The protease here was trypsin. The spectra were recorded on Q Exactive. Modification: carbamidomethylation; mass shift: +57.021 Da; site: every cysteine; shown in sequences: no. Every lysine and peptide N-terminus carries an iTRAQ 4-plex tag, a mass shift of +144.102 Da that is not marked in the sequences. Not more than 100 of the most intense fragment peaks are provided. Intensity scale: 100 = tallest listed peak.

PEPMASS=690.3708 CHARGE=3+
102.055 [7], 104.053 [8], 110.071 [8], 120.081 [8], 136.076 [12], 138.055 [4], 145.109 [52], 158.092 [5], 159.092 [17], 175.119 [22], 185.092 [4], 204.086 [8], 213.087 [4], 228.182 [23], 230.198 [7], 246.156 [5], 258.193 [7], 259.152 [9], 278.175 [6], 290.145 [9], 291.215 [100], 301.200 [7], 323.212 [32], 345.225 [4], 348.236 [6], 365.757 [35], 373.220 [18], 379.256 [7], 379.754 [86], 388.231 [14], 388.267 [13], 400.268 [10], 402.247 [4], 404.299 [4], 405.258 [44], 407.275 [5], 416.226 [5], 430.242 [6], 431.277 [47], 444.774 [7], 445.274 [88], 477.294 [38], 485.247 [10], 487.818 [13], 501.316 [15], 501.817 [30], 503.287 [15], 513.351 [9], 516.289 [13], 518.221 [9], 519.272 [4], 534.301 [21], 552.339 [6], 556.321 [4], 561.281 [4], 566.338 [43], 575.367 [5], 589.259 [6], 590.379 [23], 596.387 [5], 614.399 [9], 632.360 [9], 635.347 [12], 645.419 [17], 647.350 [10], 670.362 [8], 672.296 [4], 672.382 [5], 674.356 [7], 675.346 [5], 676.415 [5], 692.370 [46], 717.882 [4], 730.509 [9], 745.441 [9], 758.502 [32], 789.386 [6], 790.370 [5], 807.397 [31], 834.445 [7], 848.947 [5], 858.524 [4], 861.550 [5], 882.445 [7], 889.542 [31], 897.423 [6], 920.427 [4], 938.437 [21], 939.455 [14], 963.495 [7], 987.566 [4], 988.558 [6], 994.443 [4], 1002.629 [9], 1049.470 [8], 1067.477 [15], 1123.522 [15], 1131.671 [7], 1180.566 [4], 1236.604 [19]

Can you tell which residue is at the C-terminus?
Lysine, i.e. K.

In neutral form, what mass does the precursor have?
Taking the proton mass 1.00728 off the m/z and then multiplying by 3 gives 2068.091 Da.

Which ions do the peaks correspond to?
291.215  y1 +K
405.258  y2 +N
534.301  y3 +E
635.347  y4 +T
692.370  y5 +G
807.397  y6 +D
938.437  y7 +M
1067.477  y8 +E
1180.566  y9 +I
848.947  y12²⁺ +KLM
258.193  b1 +I
373.220  b2 +D
645.419  b3 +K
323.212  b3²⁺
758.502  b4 +L
379.754  b4²⁺
889.542  b5 +M
445.274  b5²⁺
1002.629  b6 +I
501.817  b6²⁺
1131.671  b7 +E
566.338  b7²⁺
717.882  b10²⁺ +MDG
388.231  y2-NH3
516.289  y3-H2O
674.356  y5-H2O
675.346  y5-NH3
789.386  y6-H2O
790.370  y6-NH3
920.427  y7-H2O
1049.470  y8-H2O
230.198  a1
345.225  a2
730.509  a4
861.550  a5
501.316  internal DKL
632.360  internal DKLM
102.055  imm(E)
104.053  imm(M)
145.109  whole tag

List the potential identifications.
IDKLMIEMDGTENK (confidence 0.99)

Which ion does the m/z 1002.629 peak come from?
m/z 1002.629 is assigned as b6, that is, the first 6 residues (IDKLMI), charge 1+.

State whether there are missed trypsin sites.
n = 1; after K3.

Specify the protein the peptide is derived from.
Alpha-enolase (Eno1, P17182), residues 90 to 103; the same sequence is also encoded elsewhere (other genes: 1).